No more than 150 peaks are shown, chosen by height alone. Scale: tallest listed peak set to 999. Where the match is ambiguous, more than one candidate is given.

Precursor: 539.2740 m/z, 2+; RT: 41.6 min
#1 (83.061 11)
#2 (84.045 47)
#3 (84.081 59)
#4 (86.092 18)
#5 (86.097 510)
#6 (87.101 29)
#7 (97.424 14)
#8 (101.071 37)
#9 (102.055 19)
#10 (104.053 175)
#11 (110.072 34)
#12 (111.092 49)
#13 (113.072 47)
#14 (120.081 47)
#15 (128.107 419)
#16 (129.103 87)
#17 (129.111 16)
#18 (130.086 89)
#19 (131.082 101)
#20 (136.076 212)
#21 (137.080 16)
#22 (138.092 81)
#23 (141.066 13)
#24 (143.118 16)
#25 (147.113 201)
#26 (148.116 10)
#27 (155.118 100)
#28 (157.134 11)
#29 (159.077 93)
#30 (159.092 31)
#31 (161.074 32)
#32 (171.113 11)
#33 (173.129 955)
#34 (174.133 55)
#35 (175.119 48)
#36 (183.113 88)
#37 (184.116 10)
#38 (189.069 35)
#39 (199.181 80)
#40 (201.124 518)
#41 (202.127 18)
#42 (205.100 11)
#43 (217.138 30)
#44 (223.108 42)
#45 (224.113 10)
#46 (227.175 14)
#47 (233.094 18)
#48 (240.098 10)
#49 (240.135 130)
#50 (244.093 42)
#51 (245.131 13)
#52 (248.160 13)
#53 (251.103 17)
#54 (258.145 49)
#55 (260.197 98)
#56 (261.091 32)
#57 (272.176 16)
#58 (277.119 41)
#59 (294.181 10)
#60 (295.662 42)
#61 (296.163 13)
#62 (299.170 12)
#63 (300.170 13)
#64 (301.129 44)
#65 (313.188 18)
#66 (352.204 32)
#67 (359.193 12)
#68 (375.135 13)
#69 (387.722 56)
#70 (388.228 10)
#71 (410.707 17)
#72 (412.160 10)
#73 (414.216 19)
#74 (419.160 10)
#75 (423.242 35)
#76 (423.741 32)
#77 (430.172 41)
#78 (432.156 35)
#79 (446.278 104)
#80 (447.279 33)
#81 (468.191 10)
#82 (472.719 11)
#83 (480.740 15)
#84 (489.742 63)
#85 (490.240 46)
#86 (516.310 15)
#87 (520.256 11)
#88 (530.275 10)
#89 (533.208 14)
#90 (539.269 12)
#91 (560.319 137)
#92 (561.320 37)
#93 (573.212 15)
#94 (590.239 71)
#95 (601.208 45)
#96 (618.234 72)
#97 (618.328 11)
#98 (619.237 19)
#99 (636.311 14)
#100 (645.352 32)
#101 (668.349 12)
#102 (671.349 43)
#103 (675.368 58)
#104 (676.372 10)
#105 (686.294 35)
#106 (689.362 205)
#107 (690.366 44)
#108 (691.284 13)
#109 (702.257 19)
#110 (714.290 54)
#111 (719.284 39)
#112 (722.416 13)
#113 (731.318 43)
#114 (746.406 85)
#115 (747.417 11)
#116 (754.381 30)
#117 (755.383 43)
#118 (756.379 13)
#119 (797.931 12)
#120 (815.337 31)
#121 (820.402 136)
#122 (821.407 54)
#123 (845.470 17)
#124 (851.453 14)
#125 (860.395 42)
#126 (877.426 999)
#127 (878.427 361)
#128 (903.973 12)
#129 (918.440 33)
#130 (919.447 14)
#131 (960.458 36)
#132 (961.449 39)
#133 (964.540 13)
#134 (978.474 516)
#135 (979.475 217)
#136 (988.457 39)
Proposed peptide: VTGMENWLK
Assignment confidence: secure
Not ruled out: n/a
Mods: none
Molecular formula: C48H76N12O14S
Theoretical neutral mass: 1076.5325 Da
Precursor mass error: +0.9 ppm
Share of listed intensity explained: 71%
Taxon: Photorhabdus laumondii
Fragment annotation: 147.113 y1+, 260.197 y2+, 446.278 y3+, 560.319 y4+, 689.362 y5+, 820.402 y6+, 410.707 y6++, 877.426 y7+, 978.474 y8+, 489.742 y8++, 201.124 b2+, 258.145 b3+, 129.103 y1-H2O+, 130.086 y1-NH3+, 671.349 y5-H2O+, 860.395 y7-NH3+, 960.458 y8-H2O+, 961.449 y8-NH3+, 183.113 b2-H2O+, 240.135 b3-H2O+, 173.129 a2+, 539.269 prec++, 131.082 int. TG-CO, 141.066 int. TG-H2O, 159.077 int. TG, 161.074 int. GM-CO, 189.069 int. GM, 233.094 int. ME-CO, 244.093 int. EN, 261.091 int. ME, 272.176 int. WL-CO, 300.170 int. WL, 301.129 int. NW, 375.135 int. MEN, 412.160 int. ENW-H2O, 414.216 int. NWL, 419.160 int. TGME, 430.172 int. ENW, 432.156 int. GMEN, 84.045 imm. E-H2O, 84.081 imm. K-NH3, 86.097 imm. L/I, 102.055 imm. E, 104.053 imm. M, 159.092 imm. W, 87.101 imm. L/I 13C, 148.116 y1+ 13C, 174.133 a2+ 13C, 184.116 b2-H2O+ 13C, 202.127 b2+ 13C, 447.279 y3+ 13C, 490.240 y8++ 13C, 561.320 y4+ 13C, 690.366 y5+ 13C, 821.407 y6+ 13C, 878.427 y7+ 13C, 979.475 y8+ 13C

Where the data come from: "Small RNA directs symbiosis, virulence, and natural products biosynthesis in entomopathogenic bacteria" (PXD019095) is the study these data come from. The sample derives from Photorhabdus laumondii. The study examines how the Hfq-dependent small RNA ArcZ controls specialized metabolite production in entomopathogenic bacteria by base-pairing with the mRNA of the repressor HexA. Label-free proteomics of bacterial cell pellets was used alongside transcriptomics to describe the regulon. Digestion protease: trypsin. Analysis was carried out on Q Exactive.